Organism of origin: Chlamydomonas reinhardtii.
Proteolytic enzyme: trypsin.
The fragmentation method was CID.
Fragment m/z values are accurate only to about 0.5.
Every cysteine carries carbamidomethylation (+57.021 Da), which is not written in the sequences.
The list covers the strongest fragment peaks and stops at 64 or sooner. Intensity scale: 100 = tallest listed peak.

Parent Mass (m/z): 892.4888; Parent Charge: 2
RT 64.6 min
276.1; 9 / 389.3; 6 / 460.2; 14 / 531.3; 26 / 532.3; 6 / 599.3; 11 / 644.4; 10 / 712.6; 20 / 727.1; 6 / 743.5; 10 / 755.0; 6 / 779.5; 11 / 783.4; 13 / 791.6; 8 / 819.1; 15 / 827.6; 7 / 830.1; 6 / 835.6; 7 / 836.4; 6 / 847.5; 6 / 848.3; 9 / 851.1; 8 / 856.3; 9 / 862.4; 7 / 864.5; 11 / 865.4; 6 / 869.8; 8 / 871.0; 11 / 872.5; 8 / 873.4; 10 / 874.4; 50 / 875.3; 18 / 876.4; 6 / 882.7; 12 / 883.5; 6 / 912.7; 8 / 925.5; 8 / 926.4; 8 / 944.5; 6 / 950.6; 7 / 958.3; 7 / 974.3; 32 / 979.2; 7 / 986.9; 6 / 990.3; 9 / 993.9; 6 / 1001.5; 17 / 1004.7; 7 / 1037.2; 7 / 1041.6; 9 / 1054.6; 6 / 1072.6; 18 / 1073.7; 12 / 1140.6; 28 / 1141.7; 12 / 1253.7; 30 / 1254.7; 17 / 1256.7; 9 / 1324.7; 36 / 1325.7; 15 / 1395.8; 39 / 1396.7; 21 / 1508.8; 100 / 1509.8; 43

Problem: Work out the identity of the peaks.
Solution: y2 = 276.1, y3 = 389.3, y4 = 460.2, y5 = 531.3, y6 = 644.4, y7 = 743.5, y8 = 872.5, y9 = 1001.5, y10 = 1072.6, y12 = 1256.7, b6 = 599.3, b8 = 783.4, b10 = 1041.6, b11 = 1140.6, b12 = 1253.7, b13 = 1324.7, b14 = 1395.8, b15 = 1508.8, b16(2+) = 819.1, y10-H2O = 1054.6, y15-H2O(2+) = 791.6, y5 isotope = 532.3, y10 isotope = 1073.7, b11 isotope = 1141.7, b12 isotope = 1254.7, b13 isotope = 1325.7, b14 isotope = 1396.7, b15 isotope = 1509.8

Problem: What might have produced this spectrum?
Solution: ALDVEALAEEVLAALKE (confidence 0.99)

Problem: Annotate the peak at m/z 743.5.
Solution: It is y7 at m/z 743.5: the last 7 residues (VLAALKE), charge 1+.

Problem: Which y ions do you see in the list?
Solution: y2, y3, y4, y5, y6, y7, y8, y9, y10 and y12.

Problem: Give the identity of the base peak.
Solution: At m/z 1508.8: b15, corresponding to the first 15 residues (ALDVEALAEEVLAAL), charge 1+.